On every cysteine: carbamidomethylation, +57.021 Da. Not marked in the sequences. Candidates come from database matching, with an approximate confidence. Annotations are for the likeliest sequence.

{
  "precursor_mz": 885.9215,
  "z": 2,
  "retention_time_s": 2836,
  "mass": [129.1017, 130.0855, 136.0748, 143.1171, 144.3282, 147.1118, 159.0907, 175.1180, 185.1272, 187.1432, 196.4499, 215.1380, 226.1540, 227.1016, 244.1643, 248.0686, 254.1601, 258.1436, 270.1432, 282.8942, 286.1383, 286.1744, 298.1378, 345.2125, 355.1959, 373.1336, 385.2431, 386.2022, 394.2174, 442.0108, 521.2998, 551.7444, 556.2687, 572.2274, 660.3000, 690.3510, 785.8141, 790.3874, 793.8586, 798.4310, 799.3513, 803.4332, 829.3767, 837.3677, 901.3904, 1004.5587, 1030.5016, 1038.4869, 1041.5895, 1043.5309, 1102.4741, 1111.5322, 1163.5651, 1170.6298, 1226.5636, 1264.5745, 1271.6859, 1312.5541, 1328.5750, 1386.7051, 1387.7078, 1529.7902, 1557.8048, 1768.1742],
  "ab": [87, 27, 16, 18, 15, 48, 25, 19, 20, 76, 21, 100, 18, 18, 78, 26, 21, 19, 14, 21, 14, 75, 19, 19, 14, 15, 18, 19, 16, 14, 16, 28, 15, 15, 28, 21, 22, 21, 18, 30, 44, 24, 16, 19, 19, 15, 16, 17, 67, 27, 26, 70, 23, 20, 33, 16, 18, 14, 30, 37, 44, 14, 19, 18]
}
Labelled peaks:
y1-H2O: 129.1017
y1-NH3: 130.0855
y1: 147.1118
b2: 185.1272
a3: 244.1643
y2-NH3: 258.1436
DEQ internal: 373.1336
y3-H2O: 386.2022
y10++: 556.2687
b6: 660.3000
y7: 790.3874
y14++: 793.8586
y15++: 829.3767
y10: 1111.5322
y11: 1226.5636
Shortlist: {"IASCIDPSHGLTDEQK": "probable, 90%"}
Theoretical neutral mass: 1769.8254 Da
Precursor mass error: +1.7 ppm
Matched intensity: 29%
Cleavages seen: 6 of 15
Protein: Isobutyryl-CoA dehydrogenase, mitochondrial (ACAD8, A0A671WP00)
Measured neutral mass: 1769.828 Da
Specificity: one end was not made by the enzyme
Stretches of unproven order: S3-I5, P7-H9, G10-Q15

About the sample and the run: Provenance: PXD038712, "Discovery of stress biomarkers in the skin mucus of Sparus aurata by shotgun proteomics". Species sampled: Sparus aurata. Sample conditions: material: skin mucus; treatment: hypoxia. The enzyme used for digestion was trypsin. Run on Q Exactive.